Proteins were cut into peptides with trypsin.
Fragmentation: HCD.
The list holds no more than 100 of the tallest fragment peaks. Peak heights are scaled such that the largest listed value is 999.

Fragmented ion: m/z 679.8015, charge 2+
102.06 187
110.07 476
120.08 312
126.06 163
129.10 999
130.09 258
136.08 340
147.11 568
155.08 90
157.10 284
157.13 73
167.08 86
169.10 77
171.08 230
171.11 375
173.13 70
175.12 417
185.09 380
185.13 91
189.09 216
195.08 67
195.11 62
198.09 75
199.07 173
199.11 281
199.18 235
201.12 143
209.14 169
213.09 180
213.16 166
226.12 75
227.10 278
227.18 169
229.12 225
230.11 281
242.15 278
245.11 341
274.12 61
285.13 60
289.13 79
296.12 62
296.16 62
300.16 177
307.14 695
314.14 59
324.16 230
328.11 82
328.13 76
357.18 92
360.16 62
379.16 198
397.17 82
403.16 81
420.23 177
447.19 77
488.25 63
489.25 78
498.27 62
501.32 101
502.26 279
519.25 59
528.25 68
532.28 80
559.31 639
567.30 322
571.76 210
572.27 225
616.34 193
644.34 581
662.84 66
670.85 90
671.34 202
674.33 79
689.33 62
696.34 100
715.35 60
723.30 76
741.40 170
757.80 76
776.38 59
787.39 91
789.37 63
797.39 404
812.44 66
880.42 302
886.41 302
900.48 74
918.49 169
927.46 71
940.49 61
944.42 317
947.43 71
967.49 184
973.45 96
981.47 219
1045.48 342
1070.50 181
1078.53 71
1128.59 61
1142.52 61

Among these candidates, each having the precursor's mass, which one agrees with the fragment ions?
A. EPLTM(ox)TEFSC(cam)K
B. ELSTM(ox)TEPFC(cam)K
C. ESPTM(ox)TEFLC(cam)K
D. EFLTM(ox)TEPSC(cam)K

Answer: C
Count of matched b and y ions: 3 for A, 2 for B, 11 for C and 2 for D.

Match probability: 0.99
Assigned peaks:
y1: 147.11
y2: 307.14
y3: 420.23
y4: 567.30
y5: 696.34
y6: 797.39
y7: 944.42
y8: 1045.48
y9: 1142.52
y9^2: 571.76
b3: 314.14
y1-18: 129.10
y1-17: 130.09
y2-18: 289.13
y7-64: 880.42
y8-64: 981.47
y9-64: 1078.53
b2-18: 199.07
b3-18: 296.12
b4-18: 397.17
a1: 102.06
a2: 189.09
int. PTM(ox)T: 447.19
int. PTM(ox)TEF: 723.30
imm. F: 120.08
y9^2 isotope: 572.27